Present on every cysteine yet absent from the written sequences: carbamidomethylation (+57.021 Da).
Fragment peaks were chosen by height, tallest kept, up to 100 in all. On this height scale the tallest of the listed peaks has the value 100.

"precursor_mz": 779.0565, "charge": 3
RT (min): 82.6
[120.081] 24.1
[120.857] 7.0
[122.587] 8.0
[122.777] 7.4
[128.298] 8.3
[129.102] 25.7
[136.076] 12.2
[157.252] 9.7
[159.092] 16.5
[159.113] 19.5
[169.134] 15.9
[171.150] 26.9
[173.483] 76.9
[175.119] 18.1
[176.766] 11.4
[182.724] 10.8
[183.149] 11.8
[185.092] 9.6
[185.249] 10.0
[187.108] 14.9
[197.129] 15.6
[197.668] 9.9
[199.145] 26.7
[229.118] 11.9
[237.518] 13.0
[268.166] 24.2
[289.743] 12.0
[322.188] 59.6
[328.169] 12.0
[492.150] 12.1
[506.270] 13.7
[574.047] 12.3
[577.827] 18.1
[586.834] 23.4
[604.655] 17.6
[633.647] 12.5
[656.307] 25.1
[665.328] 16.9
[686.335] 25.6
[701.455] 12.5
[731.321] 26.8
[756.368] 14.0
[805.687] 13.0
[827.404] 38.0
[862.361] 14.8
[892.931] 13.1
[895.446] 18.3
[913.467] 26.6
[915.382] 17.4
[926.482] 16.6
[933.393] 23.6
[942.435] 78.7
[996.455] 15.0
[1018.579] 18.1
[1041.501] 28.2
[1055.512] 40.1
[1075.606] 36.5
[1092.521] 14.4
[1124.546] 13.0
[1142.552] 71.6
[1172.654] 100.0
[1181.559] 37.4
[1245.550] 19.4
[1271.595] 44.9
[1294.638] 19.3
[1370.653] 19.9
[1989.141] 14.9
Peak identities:
* 701.455 = y6
* 1018.579 = y9
* 1075.606 = y10
* 1172.654 = y11
* 586.834 = y11++
* 731.321 = b8
* 862.361 = b9
* 933.393 = b10
* 129.102 = y1-H2O
* 577.827 = y11-H2O++
* 915.382 = b10-H2O
* 328.169 = internal PVM
Best hit: STSDGSPVMAVMPGTTDTIQVLK
Posterior probability: 0.90
Mods: none; Elemental formula: C98H167N25O36S2; Precursor error: +1.3 ppm; Intensity explained: 22%; Source protein: Endoribonuclease Dicer (DICER1, Q9UPY3); Organism: Homo sapiens; Measured neutral mass: 2334.148 Da

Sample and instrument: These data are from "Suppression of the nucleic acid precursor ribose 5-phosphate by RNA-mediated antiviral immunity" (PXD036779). Species of origin: Homo sapiens. The digestion used trypsin. The peptides were measured on Orbitrap Fusion.